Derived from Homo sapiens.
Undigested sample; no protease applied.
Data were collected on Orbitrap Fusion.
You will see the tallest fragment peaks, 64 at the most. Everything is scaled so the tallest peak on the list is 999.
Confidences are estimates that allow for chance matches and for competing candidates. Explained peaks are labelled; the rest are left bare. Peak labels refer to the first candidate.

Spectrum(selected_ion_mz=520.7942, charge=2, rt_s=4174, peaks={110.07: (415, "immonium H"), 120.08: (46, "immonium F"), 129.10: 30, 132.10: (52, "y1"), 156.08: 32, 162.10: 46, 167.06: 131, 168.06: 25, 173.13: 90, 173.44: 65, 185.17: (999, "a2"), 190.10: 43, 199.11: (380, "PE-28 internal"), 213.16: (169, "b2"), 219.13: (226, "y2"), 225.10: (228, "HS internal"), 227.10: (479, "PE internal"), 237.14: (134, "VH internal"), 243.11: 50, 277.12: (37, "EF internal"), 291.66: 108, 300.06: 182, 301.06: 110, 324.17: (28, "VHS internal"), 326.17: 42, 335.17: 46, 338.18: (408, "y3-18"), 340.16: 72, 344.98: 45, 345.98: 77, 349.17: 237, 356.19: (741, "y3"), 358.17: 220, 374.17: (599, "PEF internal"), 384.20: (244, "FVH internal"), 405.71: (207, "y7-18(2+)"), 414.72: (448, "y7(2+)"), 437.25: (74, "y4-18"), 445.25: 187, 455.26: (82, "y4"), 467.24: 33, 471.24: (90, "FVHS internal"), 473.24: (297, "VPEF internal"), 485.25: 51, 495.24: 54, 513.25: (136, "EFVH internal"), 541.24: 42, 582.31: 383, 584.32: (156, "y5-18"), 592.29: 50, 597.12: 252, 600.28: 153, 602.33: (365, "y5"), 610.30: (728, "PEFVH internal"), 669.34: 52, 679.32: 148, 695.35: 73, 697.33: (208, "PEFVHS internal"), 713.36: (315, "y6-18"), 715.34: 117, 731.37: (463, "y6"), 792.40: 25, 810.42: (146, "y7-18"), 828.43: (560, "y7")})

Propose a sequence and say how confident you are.
- LVPEFVHSI [firm, 99%]

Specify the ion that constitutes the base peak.
m/z 185.17 represents a2, namely the first 2 residues (LV), charge 1+, minus CO.